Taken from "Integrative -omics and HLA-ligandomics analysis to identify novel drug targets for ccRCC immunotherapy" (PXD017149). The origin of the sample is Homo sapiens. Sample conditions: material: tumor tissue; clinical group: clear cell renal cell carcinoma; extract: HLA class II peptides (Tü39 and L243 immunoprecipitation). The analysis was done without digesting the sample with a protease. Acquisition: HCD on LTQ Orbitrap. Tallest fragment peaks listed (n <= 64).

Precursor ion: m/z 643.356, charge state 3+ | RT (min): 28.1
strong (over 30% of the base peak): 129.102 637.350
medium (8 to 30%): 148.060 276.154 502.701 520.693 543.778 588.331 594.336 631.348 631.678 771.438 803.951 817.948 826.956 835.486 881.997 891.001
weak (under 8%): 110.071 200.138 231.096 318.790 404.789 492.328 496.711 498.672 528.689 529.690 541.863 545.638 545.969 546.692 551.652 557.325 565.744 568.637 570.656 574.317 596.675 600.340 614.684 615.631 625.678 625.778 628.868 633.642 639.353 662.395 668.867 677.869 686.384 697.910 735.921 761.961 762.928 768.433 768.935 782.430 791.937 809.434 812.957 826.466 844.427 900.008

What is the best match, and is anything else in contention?
EEKAVLRKERDNLAKE
Estimated confidence: 99%

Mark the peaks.
148.060 y1, 200.138 KA internal, 231.096 a2, 276.154 y2, 557.325 y14+++, 574.317 y5, 600.340 y15+++, 637.350 precursor-H2O+++, 668.867 b11-H2O++, 677.869 b11++, 686.384 y11++, 735.921 y12++, 762.928 y13-NH3++, 771.438 y13++, 782.430 b13-H2O++, 817.948 b14-H2O++, 826.466 b7, 826.956 b14++, 835.486 y14++, 881.997 b15-H2O++, 891.001 b15++, 900.008 y15++